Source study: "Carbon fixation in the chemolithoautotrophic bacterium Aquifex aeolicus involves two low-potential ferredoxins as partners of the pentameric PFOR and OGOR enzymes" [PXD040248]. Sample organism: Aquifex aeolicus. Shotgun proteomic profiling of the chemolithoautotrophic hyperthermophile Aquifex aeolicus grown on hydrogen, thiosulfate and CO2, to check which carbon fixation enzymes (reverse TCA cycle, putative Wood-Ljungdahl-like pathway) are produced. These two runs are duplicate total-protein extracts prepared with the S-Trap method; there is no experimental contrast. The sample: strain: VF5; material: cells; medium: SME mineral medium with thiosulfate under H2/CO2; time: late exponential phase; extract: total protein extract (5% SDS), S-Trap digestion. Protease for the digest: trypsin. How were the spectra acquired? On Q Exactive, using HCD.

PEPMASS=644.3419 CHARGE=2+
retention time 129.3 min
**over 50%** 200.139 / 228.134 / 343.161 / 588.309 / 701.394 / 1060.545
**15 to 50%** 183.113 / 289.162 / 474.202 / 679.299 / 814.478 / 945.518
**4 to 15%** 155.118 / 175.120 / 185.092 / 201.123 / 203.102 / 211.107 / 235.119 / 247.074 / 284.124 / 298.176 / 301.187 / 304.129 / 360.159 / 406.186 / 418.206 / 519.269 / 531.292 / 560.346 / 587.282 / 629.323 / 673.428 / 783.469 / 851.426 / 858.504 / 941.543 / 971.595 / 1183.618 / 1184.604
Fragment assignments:
- 175.120: y1
- 200.139: a2
- 211.107: b2-NH3
- 228.134: b2
- 247.074: DM internal
- 289.162: y2
- 343.161: b3
- 360.159: LDM internal
- 418.206: y3
- 474.202: b4
- 531.292: y4
- 587.282: b5
- 588.309: y5
- 701.394: y6
- 814.478: y7
- 945.518: y8
- 1060.545: y9
Match: NLDMILGLENR (confidence 0.99)
Modifications: none
Formula: C54H94N16O18S
Precursor error: +3.1 ppm
Bonds covered: 9 of 10
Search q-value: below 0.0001
Protein: Septum site-determining protein MinD (minD2, O67033)
Location: 45-55
Species: Aquifex aeolicus